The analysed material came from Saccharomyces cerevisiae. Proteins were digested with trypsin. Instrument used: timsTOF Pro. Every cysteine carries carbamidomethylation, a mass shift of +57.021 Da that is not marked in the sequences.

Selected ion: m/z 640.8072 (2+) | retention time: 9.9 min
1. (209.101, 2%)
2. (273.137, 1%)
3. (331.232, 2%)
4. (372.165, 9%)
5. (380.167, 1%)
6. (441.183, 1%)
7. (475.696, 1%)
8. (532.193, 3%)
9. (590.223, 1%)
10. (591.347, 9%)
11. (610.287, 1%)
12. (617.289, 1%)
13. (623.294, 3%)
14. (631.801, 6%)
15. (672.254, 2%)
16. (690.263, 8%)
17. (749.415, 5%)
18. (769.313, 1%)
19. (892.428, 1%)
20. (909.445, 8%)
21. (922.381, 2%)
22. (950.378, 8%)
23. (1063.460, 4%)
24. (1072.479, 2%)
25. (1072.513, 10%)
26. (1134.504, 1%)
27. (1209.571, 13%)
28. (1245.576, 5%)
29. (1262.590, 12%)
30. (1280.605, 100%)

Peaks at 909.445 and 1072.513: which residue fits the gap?
gap=163.068; residue=tyrosine (Y); residue mass=163.063

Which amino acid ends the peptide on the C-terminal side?
Lysine, symbol K.

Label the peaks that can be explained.
331.23: y3 +LAK
591.35: y5 +PY
749.42: y7 +GT
909.45: y8 +C
1072.51: y9 +Y
1209.57: y10 +H
209.10: b2 +AH
372.17: b3 +Y
532.19: b4 +C
690.26: b6 +GT
950.38: b8 +PY
475.70: b8 2+
1063.46: b9 +L
1134.50: b10 +A
672.25: b6-H2O
922.38: a8
631.80: prec-H2O 2+
1280.61: prec

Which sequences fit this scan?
{"AHYCGTPYLAK": "confident"}

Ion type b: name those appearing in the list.
b2, b3, b4, b6, b8, b9 and b10.

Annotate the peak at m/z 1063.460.
m/z 1063.460 represents b9, namely the first 9 residues (AHYCGTPYL), charge 1+.

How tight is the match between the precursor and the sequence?
theoretical_mz=640.8082; error=-1.6 ppm.

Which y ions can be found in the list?
y3, y5, y7, y8, y9 and y10.